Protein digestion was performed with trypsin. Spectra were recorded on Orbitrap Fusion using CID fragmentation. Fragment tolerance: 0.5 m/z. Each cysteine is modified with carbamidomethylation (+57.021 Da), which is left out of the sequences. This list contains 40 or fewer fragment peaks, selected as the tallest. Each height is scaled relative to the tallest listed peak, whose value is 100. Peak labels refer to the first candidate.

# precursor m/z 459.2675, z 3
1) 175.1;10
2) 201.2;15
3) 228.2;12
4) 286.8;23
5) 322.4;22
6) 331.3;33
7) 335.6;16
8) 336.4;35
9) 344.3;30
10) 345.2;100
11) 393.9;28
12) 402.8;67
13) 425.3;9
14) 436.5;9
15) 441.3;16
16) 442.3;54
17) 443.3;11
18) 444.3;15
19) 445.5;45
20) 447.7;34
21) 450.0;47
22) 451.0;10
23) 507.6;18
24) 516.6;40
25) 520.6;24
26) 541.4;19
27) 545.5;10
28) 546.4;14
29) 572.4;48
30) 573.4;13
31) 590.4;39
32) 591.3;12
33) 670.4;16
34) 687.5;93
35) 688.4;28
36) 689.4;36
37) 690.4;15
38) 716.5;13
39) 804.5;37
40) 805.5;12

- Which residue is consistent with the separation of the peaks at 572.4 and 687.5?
  The distance between the peaks is 115.1, which fits the residue mass of aspartate (D), 115.0.

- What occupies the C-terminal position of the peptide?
  Arginine, symbol R.

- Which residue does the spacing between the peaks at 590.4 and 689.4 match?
  That is a gap of 99.0, so it matches valine (V) (residue mass 99.1).

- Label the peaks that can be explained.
  175.1 y1; 345.2 y3; 572.4 y5; 687.5 y6; 344.3 y6++; 444.3 y8++; 546.4 y10++; 228.2 b2; 590.4 b6; 689.4 b7; 804.5 b8; 402.8 b8++; 516.6 b10++; 441.3 y4-H2O; 442.3 y4-NH3; 670.4 y6-NH3; 336.4 b7-H2O++; 507.6 b10-H2O++; 286.8 y5++ or b6-H2O++; 393.9 y7++ or b8-H2O++; 443.3 y4-NH3 iso1; 573.4 y5 iso1; 591.3 b6 iso1; 688.4 y6 iso1; 690.4 b7 iso1; 805.5 b8 iso1

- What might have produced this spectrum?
    VKGGFTVDINGIR | 0.99

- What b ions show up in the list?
  b2, b6, b7, b8 and b10.

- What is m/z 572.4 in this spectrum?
  The ion y5 gives the peak at m/z 572.4; it corresponds to the last 5 residues (INGIR), charge 1+.

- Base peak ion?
  The peak at m/z 345.2 is y3: the last 3 residues (GIR), charge 1+.

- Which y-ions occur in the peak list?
  y1, y3, y5, y6, y8 and y10.